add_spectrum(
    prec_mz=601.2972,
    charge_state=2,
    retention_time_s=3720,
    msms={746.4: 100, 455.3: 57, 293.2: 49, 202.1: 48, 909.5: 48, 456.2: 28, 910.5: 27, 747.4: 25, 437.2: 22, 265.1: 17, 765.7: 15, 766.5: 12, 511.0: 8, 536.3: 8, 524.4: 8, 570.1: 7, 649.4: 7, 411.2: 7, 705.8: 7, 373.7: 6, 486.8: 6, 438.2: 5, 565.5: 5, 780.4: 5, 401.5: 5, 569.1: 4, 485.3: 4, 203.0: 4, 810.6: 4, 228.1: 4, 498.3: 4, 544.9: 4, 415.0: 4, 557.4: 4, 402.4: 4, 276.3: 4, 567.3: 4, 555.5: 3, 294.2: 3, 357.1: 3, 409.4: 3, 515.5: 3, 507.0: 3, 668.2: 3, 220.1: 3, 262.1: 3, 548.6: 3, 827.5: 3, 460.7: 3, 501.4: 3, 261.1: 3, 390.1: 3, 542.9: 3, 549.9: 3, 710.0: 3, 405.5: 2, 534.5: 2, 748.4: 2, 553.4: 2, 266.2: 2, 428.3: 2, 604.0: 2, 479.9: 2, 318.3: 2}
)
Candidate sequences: {"YEYPLVFDR": 0.99}
Modified residues: none
Formula: C58H80N12O16
Theoretical neutral mass: 1200.5815 Da
Explained intensity: 56%
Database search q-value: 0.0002
Precursor neutral mass: 1200.580 Da
Identified fragments: 265.1 -> a2; 293.2 -> b2; 437.2 -> y3; 455.3 -> y7++; 456.2 -> b3; 536.3 -> y4; 649.4 -> y5; 746.4 -> y6; 909.5 -> y7; 910.5 -> y7 M+1

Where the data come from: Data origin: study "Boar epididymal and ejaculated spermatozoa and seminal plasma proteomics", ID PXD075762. The sample originates from Sus scrofa domesticus. Sample conditions: strain: Pietrain; material: ejaculated spermatozoa; health: mature fertile; fraction: gel band 3; extract: SDS extraction, SDS-PAGE in-gel tryptic digest. Enzymatic digestion was performed using trypsin. Instrument used: LTQ Orbitrap Velos. Fragmentation used: CID. Fragment masses are of low resolution, good to about 0.5 m/z.